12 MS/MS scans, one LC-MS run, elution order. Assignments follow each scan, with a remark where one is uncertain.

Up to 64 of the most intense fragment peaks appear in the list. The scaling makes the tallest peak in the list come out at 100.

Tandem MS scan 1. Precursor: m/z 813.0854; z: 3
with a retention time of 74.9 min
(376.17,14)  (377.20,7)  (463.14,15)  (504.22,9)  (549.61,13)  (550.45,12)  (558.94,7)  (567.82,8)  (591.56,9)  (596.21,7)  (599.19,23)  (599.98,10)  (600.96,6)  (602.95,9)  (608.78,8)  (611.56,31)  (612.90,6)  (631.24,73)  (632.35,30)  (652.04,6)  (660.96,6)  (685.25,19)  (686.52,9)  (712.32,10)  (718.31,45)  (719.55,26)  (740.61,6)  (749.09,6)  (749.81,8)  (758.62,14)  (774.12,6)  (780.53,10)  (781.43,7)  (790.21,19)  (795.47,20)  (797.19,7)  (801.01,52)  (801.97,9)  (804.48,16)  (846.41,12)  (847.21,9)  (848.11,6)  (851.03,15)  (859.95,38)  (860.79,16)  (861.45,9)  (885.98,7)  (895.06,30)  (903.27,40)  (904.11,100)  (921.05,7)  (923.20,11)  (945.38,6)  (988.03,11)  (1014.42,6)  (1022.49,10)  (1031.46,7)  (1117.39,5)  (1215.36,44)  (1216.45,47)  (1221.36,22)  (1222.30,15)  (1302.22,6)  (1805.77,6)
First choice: [TMT6plex]-DALGVESNTVSC[Carbamidomethyl]QQSPASK[TMT6plex] isolated at M+1
Confidence: probable, 85%
Other contenders: [TMT6plex]-DALGVESN[Deamidated]TVSC[Carbamidomethyl]QQSPASK[TMT6plex] (outside chance, 5%)
Elemental formula: C95[13C]8H172N26[15N]2O37S
Monoisotopic mass: 2435.2368 Da
From protein: Serine/threonine-protein kinase WNK3 (Wnk3, Q80XP9)
Residues the ladder does not order: D1-V5, E6-T9, C12-Q13, P16-A17
Annotated peaks (best match): 376.17 is y1; 463.14 is y2; 631.24 is y4; 718.31 is y5; 846.41 is y6; 567.82 is y8^2+; 1221.36 is y9; 611.56 is y9^2+; 660.96 is y10^2+; 685.25 is b5; 1215.36 is b10; 608.78 is b10^2+; 859.95 is b14^2+; 1805.77 is b15; 903.27 is b15^2+; 1117.39 is y8-NH3; 945.38 is y16-H2O^2+; 549.61 is b9-H2O^2+; 599.19 is b10-H2O^2+; 851.03 is b14-H2O^2+; 632.35 is y4 isotope; 1222.30 is y9 isotope

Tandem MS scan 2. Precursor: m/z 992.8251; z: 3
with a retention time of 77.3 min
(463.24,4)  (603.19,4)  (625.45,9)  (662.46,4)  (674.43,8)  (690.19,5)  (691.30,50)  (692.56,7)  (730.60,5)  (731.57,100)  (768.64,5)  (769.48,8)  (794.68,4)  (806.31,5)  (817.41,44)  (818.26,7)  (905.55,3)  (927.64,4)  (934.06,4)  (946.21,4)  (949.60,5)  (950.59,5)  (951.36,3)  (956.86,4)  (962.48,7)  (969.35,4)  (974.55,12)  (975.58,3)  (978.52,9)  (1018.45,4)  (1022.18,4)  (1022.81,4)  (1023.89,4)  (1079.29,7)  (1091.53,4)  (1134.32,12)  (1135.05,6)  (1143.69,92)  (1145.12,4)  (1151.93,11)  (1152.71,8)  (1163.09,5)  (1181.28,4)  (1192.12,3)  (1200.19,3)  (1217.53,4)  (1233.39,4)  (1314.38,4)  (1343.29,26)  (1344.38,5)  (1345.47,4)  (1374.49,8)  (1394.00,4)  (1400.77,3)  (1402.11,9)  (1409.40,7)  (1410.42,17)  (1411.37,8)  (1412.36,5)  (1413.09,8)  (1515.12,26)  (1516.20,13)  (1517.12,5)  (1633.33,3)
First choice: [TMT6plex]-TLTENYAARPDGDYTSSVN[Deamidated]GGNSK[TMT6plex]
Confidence: outside chance, 30%
Other contenders: n/a
Annotated peaks: 463.24 is y2; 691.30 is y5; 806.31 is y6; 905.55 is y7; 1151.93 is y20^2+; 625.45 is b9^2+; 731.57 is b11^2+; 817.41 is b13^2+; 949.60 is b15^2+; 1143.69 is b19^2+; 974.55 is y8-H2O; 1134.32 is b19-H2O^2+; 975.58 is y8-H2O isotope

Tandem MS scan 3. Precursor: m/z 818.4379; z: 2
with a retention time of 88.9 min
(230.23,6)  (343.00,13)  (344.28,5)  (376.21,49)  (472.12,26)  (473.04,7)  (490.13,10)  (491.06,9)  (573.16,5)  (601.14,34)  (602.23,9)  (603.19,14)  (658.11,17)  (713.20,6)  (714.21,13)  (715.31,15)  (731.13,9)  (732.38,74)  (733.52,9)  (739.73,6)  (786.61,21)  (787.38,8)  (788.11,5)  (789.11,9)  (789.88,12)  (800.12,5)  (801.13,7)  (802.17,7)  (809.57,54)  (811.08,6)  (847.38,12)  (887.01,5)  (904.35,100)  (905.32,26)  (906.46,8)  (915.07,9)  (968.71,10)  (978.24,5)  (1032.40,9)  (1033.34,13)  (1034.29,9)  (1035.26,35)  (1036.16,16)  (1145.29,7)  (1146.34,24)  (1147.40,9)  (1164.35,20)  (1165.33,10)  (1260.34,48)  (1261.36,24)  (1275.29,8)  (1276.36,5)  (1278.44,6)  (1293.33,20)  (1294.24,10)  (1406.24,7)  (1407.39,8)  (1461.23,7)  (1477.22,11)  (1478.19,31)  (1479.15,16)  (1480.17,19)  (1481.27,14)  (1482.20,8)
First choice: [TMT6plex]-IEEGMDQIN[Deamidated]K[TMT6plex]
Confidence: favoured, 65%
Other contenders: [TMT6plex]-IEEGMDQ[Deamidated]INK[TMT6plex] (outside chance, 35%)
Annotated peaks (best match): 376.21 is y1; 732.38 is y4; 847.38 is y5; 978.24 is y6; 1035.26 is y7; 1164.35 is y8; 1293.33 is y9; 343.00 is b1; 472.12 is b2; 601.14 is b3; 658.11 is b4; 789.11 is b5; 904.35 is b6; 1032.40 is b7; 1145.29 is b8; 1260.34 is b9; 714.21 is y4-H2O; 715.31 is y4-NH3; 1146.34 is y8-H2O; 1275.29 is y9-H2O; 573.16 is a3; 809.57 is prec-H2O^2+; 602.23 is b3 isotope; 733.52 is y4 isotope; 905.32 is b6 isotope; 1036.16 is y7 isotope; 1147.40 is y8-H2O isotope; 1165.33 is y8 isotope; 1261.36 is b9 isotope; 1294.24 is y9 isotope

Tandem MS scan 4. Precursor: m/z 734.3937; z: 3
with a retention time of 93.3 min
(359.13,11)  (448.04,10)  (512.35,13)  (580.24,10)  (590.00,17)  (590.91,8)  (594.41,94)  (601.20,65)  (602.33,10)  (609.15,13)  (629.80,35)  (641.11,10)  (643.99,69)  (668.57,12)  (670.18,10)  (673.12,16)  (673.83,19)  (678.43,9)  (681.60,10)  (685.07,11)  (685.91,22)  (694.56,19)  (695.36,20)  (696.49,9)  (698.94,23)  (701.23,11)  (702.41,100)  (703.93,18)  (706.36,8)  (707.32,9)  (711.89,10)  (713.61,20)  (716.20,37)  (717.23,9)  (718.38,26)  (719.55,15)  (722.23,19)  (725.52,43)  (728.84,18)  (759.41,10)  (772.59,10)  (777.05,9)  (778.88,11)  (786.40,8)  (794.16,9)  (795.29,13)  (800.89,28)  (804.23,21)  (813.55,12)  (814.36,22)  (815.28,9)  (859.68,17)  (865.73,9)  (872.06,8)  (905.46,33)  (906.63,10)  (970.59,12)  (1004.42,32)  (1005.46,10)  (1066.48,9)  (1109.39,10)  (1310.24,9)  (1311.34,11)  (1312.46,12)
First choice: [TMT6plex]-ATAGAPPDSSLVTYELHSR
Confidence: probable, 90%
Other contenders: n/a
Elemental formula: C93[13C]4H154N25[15N]O32
Monoisotopic mass: 2200.1327 Da
From protein: Dynactin subunit 2 (Dctn2, Q99KJ8)
Residues the ladder does not order: A1-A5, D8-L11, E15-H17, S18-R19
Annotated peaks: 641.11 is y5; 804.23 is y6; 905.46 is y7; 1004.42 is y8; 703.93 is y12^2+; 800.89 is y14^2+; 601.20 is b5; 795.29 is b7; 970.59 is b17^2+; 512.35 is y4 or b4-H2O; 602.33 is b5 isotope; 906.63 is y7 isotope; 1005.46 is y8 isotope

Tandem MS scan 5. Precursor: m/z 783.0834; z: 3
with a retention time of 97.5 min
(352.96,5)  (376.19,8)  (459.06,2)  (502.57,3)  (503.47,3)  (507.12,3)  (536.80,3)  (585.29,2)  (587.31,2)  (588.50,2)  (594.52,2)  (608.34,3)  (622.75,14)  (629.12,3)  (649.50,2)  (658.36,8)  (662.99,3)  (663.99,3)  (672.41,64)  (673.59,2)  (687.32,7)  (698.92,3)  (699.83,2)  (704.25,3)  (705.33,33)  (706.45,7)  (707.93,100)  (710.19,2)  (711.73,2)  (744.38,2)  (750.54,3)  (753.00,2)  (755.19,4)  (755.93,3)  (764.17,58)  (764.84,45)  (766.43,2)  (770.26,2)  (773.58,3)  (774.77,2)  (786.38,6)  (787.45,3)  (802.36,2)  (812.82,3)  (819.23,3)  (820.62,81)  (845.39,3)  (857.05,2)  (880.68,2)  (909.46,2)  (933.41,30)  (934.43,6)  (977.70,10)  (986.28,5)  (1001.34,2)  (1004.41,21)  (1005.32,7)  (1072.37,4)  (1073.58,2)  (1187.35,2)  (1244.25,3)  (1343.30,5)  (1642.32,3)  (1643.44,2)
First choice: [TMT6plex]-GQGAGSVSQAN[Deamidated]GVAIDPTMK[TMT6plex]
Confidence: probable, 90%
Other contenders: n/a
Elemental formula: C93[13C]8H169N25[15N]2O34S
Monoisotopic mass: 2346.2255 Da
Residues the ladder does not order: G1-V7, S8-A10, N11-G12
Annotated peaks: 376.19 is y1; 507.12 is y2; 608.34 is y3; 705.33 is y4; 933.41 is y6; 1004.41 is y7; 786.38 is b7; 1072.37 is b10; 536.80 is b10^2+; 622.75 is b12^2+; 672.41 is b13^2+; 707.93 is b14^2+; 764.17 is b15^2+; 802.36 is y5-H2O; 585.29 is b11-H2O^2+; 698.92 is b14-H2O^2+; 812.82 is b16-H2O^2+; 977.70 is b19-H2O^2+; 845.39 is a8; 706.45 is y4 isotope; 787.45 is b7 isotope; 934.43 is y6 isotope; 1005.32 is y7 isotope

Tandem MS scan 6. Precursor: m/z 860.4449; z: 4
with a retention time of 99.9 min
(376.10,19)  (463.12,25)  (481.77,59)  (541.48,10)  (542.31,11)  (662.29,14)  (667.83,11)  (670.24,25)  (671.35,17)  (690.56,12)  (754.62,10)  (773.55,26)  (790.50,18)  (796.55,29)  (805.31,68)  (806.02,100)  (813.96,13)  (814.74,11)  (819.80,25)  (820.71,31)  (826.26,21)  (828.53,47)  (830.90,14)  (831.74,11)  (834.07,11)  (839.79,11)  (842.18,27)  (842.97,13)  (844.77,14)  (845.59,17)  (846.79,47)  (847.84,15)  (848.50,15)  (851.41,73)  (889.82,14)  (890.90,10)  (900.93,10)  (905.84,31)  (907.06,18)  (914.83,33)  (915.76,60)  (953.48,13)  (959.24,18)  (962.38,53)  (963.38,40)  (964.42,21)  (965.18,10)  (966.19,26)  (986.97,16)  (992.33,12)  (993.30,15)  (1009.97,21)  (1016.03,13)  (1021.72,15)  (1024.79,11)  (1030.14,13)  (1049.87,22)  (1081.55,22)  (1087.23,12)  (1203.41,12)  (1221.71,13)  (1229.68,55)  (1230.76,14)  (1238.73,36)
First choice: [TMT6plex]-AQLQPGSVAGQGGQTPAPLQSDSAPEDGTSK[TMT6plex] isolated at M+1
Confidence: probable, 90%
Other contenders: n/a
Elemental formula: C139[13C]8H239N39[15N]2O53
Monoisotopic mass: 3436.7476 Da
From protein: G protein regulated inducer of neurite outgrowth 2 (Gprin2, A0A2I3BRN2)
Residues the ladder does not order: A1-L3, P5-A9, G10-T15, P16-A17, P18-A24, P25-T29
Annotated peaks: 376.10 is y1; 463.12 is y2; 962.38 is y7; 481.77 is y7^2+; 830.90 is y14^2+; 914.83 is y16^2+; 542.31 is b3; 670.24 is b4; 1081.55 is b9; 805.31 is b15^2+; 1238.73 is b24^2+; 1229.68 is b24-H2O^2+; 963.38 is y7 isotope

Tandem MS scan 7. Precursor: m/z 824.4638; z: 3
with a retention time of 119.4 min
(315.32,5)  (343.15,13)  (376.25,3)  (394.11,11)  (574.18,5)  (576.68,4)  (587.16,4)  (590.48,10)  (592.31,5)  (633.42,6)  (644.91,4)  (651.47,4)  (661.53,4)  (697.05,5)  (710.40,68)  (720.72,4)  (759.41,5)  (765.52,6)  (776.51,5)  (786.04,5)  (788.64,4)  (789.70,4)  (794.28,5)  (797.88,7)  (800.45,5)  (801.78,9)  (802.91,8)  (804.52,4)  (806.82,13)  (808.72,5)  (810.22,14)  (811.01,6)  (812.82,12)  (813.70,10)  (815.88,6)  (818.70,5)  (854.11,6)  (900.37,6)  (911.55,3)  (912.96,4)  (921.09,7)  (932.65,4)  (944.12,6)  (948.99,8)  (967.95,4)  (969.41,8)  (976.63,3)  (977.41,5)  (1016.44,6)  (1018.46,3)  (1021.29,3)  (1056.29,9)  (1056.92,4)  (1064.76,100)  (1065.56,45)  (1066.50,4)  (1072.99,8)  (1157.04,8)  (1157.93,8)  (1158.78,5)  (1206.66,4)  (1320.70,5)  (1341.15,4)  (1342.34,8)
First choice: [TMT6plex]-LPPNLSPTIEYNDGRPTK[TMT6plex] isolated at M+1
Confidence: secure, 99%
Other contenders: n/a
Elemental formula: C105[13C]8H182N26[15N]2O33
Monoisotopic mass: 2469.3633 Da
From protein: Adenomatous polyposis coli protein (Apc, Q61315)
Residues the ladder does not order: P2-N4, P7-E10, Y11-R15, P16-T17
Annotated peaks: 376.25 is y1; 590.48 is y8^2+; 810.22 is y12^2+; 854.11 is y13^2+; 1064.76 is y17^2+; 710.40 is y17^3+; 343.15 is b1; 651.47 is b4; 948.99 is b15^2+; 633.42 is b4-H2O; 315.32 is a1; 801.78 is y12-H2O^2+ or y12-NH3^2+

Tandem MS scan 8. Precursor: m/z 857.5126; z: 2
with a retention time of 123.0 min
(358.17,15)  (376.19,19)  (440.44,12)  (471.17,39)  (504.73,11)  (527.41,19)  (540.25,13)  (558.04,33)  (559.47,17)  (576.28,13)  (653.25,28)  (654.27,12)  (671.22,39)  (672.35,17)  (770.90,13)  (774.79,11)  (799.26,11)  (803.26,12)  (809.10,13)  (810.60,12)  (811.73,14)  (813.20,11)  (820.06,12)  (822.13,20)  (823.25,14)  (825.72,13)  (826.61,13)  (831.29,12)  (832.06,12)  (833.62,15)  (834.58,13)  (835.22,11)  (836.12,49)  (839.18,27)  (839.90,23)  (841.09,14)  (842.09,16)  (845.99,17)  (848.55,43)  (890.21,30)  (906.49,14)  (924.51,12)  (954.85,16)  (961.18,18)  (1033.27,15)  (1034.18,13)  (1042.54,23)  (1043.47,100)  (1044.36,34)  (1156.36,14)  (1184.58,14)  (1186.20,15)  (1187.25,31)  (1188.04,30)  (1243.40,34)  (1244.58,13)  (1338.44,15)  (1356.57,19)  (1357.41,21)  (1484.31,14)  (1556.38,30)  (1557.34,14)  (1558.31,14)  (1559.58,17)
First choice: [TMT6plex]-QLSLPLQEAQ[Deamidated]K[TMT6plex]
Confidence: probable, 85%
Other contenders: [TMT6plex]-QLSLPLQ[Deamidated]EAQK[TMT6plex] (outside chance, 10%)
Elemental formula: C71[13C]8H134N16[15N]2O23
Monoisotopic mass: 1713.0078 Da
From protein: AP-2 complex subunit alpha-1 (Ap2a1, P17426)
Residues the ladder does not order: P5-E8, A9-Q10
Annotated peaks (best match): 376.19 is y1; 576.28 is y3; 1043.47 is y7; 1156.36 is y8; 1243.40 is y9; 1356.57 is y10; 471.17 is b2; 558.04 is b3; 671.22 is b4; 1338.44 is b10; 540.25 is b3-H2O; 653.25 is b4-H2O; 358.17 is b1 or y1-H2O; 848.55 is prec-H2O^2+; 672.35 is b4 isotope; 1044.36 is y7 isotope; 1244.58 is y9 isotope

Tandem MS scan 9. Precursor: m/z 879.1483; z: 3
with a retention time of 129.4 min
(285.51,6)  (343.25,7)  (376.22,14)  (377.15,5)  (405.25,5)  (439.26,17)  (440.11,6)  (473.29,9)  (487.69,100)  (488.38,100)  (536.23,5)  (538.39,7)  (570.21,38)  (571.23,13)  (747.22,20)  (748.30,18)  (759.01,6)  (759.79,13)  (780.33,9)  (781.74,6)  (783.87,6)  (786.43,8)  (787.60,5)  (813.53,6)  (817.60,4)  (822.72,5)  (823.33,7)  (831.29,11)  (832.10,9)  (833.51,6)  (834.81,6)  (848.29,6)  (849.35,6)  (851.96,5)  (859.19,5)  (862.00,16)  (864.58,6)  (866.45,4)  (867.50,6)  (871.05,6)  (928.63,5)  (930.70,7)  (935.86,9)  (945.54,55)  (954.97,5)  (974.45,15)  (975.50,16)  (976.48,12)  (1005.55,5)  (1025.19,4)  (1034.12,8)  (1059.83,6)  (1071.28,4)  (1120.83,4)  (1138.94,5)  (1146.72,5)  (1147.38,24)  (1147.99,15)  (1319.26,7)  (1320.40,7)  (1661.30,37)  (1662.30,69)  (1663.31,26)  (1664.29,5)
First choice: TAVAPPPLPGANNSGSETPPPLPPK[TMT6plex]
Confidence: secure, 99%
Other contenders: n/a
Elemental formula: C116[13C]4H192N29[15N]O36
Monoisotopic mass: 2634.4220 Da
From protein: WAS/WASL-interacting protein family member 3 (Wipf3, P0C7L0)
Residues the ladder does not order: T1-A4, P5-L8, P9-E17, P21-L22
Annotated peaks: 376.22 is y1; 473.29 is y2; 570.21 is y3; 285.51 is y3^2+; 780.33 is y5; 439.26 is y6^2+; 974.45 is y7; 487.69 is y7^2+; 538.39 is y8^2+; 1147.38 is y21^2+; 747.22 is b8; 831.29 is b18^2+; 935.86 is y17-H2O^2+; 377.15 is y1 isotope; 571.23 is y3 isotope

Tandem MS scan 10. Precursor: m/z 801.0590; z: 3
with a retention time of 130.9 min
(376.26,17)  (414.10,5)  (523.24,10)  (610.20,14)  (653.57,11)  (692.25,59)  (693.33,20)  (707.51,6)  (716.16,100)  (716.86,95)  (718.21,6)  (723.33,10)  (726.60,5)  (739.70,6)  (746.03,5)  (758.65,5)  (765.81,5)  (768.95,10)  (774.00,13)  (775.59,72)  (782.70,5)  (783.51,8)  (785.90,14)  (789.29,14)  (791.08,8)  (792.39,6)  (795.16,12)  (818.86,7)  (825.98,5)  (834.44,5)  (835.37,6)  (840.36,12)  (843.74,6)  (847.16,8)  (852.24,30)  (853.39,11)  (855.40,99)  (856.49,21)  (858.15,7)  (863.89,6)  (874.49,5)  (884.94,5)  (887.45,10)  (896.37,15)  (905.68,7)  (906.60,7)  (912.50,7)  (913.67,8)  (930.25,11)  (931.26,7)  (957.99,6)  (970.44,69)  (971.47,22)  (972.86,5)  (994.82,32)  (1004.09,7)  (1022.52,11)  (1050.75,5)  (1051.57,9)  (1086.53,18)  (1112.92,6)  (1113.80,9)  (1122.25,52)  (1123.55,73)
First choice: [TMT6plex]-ALYDYDGQEQDELSFK[TMT6plex] with a sodium ion in place of a proton (+21.982 Da) (unlocalised)
Confidence: probable, 90%
Other contenders: n/a
Annotated peaks: 376.26 is y1; 523.24 is y2; 610.20 is y3; 723.33 is y4; 852.24 is y5; 716.16 is y10^2+; 774.00 is y11^2+; 994.82 is y14^2+; 414.10 is b2; 692.25 is b4; 970.44 is b6; 653.57 is b9^2+; 775.59 is b11^2+; 896.37 is b13^2+; 834.44 is y5-H2O; 835.37 is y5-NH3; 887.45 is b13-H2O^2+; 855.40 is b5 or y12^2+; 795.16 is prec-H2O^3+; 693.33 is b4 isotope; 853.39 is y5 isotope; 971.47 is b6 isotope

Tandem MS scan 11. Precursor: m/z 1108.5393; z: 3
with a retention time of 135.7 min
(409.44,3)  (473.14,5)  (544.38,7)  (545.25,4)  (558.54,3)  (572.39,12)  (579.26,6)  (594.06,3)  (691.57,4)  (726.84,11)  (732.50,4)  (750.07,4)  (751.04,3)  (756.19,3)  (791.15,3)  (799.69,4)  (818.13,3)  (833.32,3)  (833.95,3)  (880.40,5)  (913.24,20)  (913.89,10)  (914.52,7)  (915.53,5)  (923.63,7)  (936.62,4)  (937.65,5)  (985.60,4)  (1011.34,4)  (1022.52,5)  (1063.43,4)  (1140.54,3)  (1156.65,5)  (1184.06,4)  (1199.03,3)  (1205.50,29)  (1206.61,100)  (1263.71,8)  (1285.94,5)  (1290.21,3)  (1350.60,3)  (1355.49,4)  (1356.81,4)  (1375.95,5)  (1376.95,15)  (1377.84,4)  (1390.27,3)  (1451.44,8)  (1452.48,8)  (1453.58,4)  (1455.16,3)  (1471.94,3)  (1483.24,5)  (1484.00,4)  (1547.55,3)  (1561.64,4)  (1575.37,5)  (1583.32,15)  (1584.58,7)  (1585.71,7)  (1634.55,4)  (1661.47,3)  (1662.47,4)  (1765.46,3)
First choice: [TMT6plex]-ENVPEDSRPSTGYPLPPQIFNEC[Carbamidomethyl]Q[Deamidated]YR
Confidence: outside chance, 35%
Other contenders: [TMT6plex]-ENVPEDSRPSTGYPLPPQIFNEC[Carbamidomethyl]QYR isolated at M+1 (outside chance, 30%); [TMT6plex]-ENVPEDSRPSTGYPLPPQIFN[Deamidated]EC[Carbamidomethyl]QYR (outside chance, 15%); [TMT6plex]-ENVPEDSRPSTGYPLPPQ[Deamidated]IFNEC[Carbamidomethyl]QYR (outside chance, 10%)
From protein: Adapter Sh3bgrl (Sh3bgrl, Q9JJU8)
Annotated peaks (best match): 756.19 is y5; 1355.49 is y10; 1452.48 is y11; 726.84 is y11^2+; 913.89 is y14^2+; 1263.71 is y21^2+; 1376.95 is y23^2+; 1483.24 is y25^2+; 473.14 is b2; 572.39 is b3; 1156.65 is b8; 936.62 is b15^2+; 1575.37 is b25^2+; 544.38 is a3; 1453.58 is y11 isotope

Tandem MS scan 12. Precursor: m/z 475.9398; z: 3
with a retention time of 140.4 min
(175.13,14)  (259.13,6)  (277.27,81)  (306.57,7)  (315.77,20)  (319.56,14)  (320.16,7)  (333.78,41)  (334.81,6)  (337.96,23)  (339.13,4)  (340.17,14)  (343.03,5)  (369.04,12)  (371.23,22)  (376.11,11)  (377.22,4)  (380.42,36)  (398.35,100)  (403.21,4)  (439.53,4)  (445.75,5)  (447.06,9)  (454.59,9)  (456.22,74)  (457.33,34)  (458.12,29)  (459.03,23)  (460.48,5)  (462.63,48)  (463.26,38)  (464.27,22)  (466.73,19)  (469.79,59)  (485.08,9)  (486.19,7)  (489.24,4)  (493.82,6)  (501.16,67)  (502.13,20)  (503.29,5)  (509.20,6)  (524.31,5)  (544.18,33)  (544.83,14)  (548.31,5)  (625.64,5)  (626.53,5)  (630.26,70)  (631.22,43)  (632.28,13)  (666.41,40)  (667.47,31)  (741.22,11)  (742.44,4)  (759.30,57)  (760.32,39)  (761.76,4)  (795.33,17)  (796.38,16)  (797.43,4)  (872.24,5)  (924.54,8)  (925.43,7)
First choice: [TMT6plex]-LLPLEEYYR isolated at M+1
Confidence: secure, 99%
Other contenders: n/a
Elemental formula: C65[13C]4H106N13[15N]O18
Monoisotopic mass: 1423.7914 Da
From protein: EH domain-containing protein 3 (Ehd3, Q9QXY6)
Residues the ladder does not order: L1-L2
Annotated peaks: 175.13 is y1; 501.16 is y3; 630.26 is y4; 315.77 is y4^2+; 759.30 is y5; 380.42 is y5^2+; 872.24 is y6; 485.08 is y7^2+; 456.22 is b2; 666.41 is b4; 333.78 is b4^2+; 795.33 is b5; 398.35 is b5^2+; 924.54 is b6; 462.63 is b6^2+; 544.18 is b7^2+; 320.16 is y2-H2O; 306.57 is y4-H2O^2+; 741.22 is y5-H2O; 371.23 is y5-H2O^2+; 469.79 is prec-H2O^3+; 502.13 is y3 isotope

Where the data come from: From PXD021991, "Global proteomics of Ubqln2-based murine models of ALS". Species listed for the study: Homo sapiens and Mus musculus. The sample: material: hippocampus; tmt channels: Ubqln2 knockout and wild type littermates mixed; method: TMT10-plex SPS-MS3, Orbitrap Fusion; fraction: 12. The proteins had been digested by trypsin. Note that fragmentation was by CID. Fragment masses are of low resolution, good to about 0.5 m/z.